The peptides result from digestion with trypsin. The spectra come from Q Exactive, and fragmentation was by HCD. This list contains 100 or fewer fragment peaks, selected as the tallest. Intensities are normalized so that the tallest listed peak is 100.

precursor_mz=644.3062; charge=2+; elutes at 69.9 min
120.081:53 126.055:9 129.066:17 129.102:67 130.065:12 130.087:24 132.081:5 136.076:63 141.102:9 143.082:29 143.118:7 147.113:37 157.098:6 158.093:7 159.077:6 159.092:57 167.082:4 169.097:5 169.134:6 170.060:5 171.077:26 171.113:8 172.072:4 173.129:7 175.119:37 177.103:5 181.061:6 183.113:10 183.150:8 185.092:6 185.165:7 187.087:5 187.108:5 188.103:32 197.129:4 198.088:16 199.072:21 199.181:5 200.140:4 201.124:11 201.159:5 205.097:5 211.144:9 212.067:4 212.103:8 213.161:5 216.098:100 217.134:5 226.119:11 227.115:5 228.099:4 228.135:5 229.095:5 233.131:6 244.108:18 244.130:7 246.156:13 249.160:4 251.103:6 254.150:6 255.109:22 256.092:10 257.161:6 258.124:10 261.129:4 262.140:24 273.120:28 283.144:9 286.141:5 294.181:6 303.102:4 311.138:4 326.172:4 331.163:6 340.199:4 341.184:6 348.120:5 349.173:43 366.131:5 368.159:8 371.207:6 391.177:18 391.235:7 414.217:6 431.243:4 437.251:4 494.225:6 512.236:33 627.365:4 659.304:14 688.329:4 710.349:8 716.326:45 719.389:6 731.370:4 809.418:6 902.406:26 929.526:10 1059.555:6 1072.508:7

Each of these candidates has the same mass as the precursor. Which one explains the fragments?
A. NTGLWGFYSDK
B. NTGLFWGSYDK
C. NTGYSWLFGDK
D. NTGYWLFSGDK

Pick A, NTGLWGFYSDK. Matching b and y ions: 10 for A, 7 for B, 5 for C and 5 for D.

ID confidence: 99%
Annotated peaks: immonium F = 120.081 | y1-H2O = 129.102 | y1-NH3 = 130.087 | immonium Y = 136.076 | int(GL-CO) = 143.118 | y1 = 147.113 | int(TG) = 159.077 | immonium W = 159.092 | int(GL) = 171.113 | int(GF-CO) = 177.103 | a2 = 188.103 | b2-H2O = 198.088 | b2-NH3 = 199.072 | int(GF) = 205.097 | b2 = 216.098 | int(WG) = 244.108 | y2-H2O = 244.130 | int(YS) = 251.103 | b3-H2O = 255.109 | b3-NH3 = 256.092 | y2 = 262.140 | b3 = 273.120 | int(FY-CO) = 283.144 | int(FY) = 311.138 | y3-H2O = 331.163 | int(YSD-H2O) = 348.120 | y3 = 349.173 | int(YSD) = 366.131 | int(GFY) = 368.159 | int(WGF) = 391.177 | int(GLWG) = 414.217 | y4-H2O = 494.225 | y4 = 512.236 | y5 = 659.304 | y6 = 716.326 | y7 = 902.406 | y9 = 1072.508